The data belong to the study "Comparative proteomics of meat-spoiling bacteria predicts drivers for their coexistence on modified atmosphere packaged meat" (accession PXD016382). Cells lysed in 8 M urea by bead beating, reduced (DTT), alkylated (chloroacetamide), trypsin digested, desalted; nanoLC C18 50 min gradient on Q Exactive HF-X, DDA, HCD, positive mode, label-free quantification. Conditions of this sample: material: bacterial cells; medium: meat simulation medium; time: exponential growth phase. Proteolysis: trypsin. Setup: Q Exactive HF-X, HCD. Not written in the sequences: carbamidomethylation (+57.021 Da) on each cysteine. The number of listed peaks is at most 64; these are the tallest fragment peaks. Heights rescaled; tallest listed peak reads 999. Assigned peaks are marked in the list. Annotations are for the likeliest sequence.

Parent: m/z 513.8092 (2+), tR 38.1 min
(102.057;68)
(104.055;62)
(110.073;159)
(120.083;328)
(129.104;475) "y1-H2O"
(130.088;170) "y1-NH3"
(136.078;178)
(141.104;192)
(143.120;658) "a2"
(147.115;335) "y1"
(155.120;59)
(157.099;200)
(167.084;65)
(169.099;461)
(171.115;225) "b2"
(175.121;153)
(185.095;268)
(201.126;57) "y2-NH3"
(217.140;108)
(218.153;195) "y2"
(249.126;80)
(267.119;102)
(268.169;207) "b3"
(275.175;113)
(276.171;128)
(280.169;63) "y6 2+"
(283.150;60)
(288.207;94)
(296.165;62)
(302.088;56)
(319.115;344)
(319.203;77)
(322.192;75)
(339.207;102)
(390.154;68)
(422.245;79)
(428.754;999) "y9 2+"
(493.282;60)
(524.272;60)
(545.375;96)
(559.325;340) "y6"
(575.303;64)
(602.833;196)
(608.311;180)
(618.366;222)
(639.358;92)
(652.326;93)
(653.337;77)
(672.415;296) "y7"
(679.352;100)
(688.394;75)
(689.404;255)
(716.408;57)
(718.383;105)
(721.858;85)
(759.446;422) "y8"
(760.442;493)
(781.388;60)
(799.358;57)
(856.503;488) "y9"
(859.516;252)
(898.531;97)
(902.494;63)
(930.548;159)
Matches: {"AVPSLGANVAK": "99%"}
Calculated mass: 1025.5869 Da
Error: +16.4 ppm
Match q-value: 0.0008
Precursor neutral mass: 1025.604 Da
Stretches of unproven order: A1-V2, G6-V9